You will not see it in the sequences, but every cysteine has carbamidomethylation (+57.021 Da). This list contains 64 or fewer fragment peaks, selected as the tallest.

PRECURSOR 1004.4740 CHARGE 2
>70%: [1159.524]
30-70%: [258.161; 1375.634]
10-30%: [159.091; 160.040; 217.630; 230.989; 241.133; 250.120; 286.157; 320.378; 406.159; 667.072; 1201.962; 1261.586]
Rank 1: WVSFIDTPGHEAFSQMR, about even, 60%
Measured neutral mass: 2006.933 Da
Ions assigned: imm(W) at 159.091 | a2 at 258.161 | b2 at 286.157 | y10 at 1159.524 | y12 at 1375.634

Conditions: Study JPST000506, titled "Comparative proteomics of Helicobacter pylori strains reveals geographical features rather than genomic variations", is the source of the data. Recorded for this sample: organism: Helicobacter pylori. Protease used: trypsin.